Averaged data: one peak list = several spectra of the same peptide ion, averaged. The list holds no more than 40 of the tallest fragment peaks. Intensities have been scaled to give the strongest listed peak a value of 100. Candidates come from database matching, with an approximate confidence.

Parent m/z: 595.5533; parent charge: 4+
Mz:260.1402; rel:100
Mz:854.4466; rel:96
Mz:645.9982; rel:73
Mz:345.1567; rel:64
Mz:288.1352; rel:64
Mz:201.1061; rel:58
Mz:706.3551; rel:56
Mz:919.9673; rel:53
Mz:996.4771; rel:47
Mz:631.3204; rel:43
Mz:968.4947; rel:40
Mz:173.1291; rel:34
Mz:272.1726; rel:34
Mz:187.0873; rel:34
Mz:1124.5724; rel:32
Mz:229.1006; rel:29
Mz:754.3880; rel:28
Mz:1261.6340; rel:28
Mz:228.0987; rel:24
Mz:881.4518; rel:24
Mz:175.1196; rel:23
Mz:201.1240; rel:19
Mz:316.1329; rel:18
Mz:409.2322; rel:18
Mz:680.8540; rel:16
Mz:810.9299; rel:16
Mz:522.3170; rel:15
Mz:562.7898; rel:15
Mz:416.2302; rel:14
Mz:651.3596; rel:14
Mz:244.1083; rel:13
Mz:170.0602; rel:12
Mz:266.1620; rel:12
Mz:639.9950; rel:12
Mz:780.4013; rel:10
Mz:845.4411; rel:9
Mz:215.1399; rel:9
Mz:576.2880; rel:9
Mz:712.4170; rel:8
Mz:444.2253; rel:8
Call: TWGVPMSLFVHKDTEELHPR (confidence 99%)
PTMs: none; Chemical formula: C108H163N29O30S; Monoisotopic mass: 2378.1841 Da; Matched intensity: 87%; Bond coverage: 18 of 19; Organism: Escherichia coli; Residues the ladder does not order: T1-W2
Identified fragments: [(175.12, "y1"), (272.17, "y2"), (409.23, "y3"), (522.32, "y4"), (651.36, "y5"), (780.40, "y6"), (881.45, "y7"), (996.48, "y8"), (1124.57, "y9"), (562.79, "y9 2+"), (1261.63, "y10"), (631.32, "y10 2+"), (680.85, "y11 2+"), (754.39, "y12 2+"), (810.93, "y13 2+"), (854.45, "y14 2+"), (919.97, "y15 2+"), (968.49, "y16 2+"), (646.00, "y16 3+"), (288.14, "b2"), (345.16, "b3"), (444.23, "b4"), (845.44, "y14-H2O 2+"), (260.14, "a2"), (416.23, "a4"), (173.13, "internal SL-CO"), (201.11, "internal PM-CO"), (201.12, "internal SL"), (229.10, "internal PM"), (244.11, "internal WG"), (266.16, "internal HK"), (316.13, "internal PMS"), (576.29, "internal PMSLF")]

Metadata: The biological material was derived from Escherichia coli. Fragmentation by HCD.